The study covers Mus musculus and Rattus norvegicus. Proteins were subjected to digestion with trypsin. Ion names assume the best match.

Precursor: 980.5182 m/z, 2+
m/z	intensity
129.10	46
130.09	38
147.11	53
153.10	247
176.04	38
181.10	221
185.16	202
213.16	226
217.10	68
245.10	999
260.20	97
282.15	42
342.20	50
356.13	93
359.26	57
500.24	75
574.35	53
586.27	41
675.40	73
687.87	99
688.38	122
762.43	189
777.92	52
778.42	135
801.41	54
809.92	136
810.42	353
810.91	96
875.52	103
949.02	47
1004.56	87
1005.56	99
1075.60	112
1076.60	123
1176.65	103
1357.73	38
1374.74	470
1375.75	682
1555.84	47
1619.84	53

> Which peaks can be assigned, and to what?
147.11: y1 | 260.20: y2 | 359.26: y3 | 574.35: y6 | 675.40: y7 | 762.43: y8 | 875.52: y9 | 1004.56: y10 | 1075.60: y11 | 1176.65: y12 | 1374.74: y14 | 687.87: y14++ | 809.92: y16++ | 213.16: b2 | 342.20: b3 | 129.10: y1-H2O | 130.09: y1-NH3 | 1357.73: y14-NH3 | 777.92: y16-CH4SO++ | 801.41: y16-NH3++ | 185.16: a2 | 500.24: internal-PTTAE | 688.38: y14++ iso1 | 1005.56: y10 iso1 | 1076.60: y11 iso1 | 1375.75: y14 iso1

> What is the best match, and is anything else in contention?
1. VLEPM(ox)PTTAEISTSGAVLK	99%

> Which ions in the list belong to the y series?
y1, y2, y3, y6, y7, y8, y9, y10, y11, y12, y14 and y16.

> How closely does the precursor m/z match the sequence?
Error in ppm: -0.8 (calculated m/z 980.5190).